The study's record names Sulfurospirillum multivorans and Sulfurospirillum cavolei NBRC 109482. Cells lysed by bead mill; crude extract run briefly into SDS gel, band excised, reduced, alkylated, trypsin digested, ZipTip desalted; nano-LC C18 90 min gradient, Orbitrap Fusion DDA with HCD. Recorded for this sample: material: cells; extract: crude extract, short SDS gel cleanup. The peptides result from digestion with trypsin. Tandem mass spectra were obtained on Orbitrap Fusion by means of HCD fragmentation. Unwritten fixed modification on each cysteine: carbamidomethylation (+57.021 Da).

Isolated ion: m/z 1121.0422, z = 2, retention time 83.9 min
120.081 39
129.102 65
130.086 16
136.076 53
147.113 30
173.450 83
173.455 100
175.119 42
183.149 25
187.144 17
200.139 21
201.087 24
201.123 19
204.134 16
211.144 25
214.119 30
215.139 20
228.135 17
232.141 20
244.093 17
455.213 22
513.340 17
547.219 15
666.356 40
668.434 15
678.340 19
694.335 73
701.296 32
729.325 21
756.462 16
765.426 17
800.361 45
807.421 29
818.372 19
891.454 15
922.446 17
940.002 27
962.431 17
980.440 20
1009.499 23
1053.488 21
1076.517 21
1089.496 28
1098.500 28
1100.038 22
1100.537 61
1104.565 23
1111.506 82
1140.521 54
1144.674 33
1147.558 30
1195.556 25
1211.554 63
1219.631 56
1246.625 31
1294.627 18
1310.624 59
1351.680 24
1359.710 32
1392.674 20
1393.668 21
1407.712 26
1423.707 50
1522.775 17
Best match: AAAMSDATVIVASMDLPFAM[Oxidation]GR (prob. 99%)
Modifications: oxidation on M20
Calculated monoisotopic mass: 2240.0639 Da
Error: +2.6 ppm
Backbone bonds with an ion: 13 of 21
Protein's organism: Sulfurospirillum multivorans
Neutral mass: 2240.070 Da
Ions assigned: y1 175.119, y2 232.141, y6 694.335, y7 807.421, y8 922.446, y9 1053.488, y10 1140.521, y11 1211.554, y12 1310.624, y13 1423.707, y14 1522.775, b3 214.119, b6 547.219, b9 818.372, y11-CH4SO 1147.558, y12-CH4SO 1246.625, y13-CH4SO 1359.710, y21-H2O++ 1076.517, b8-H2O 701.296, b9-H2O 800.361, immonium F 120.081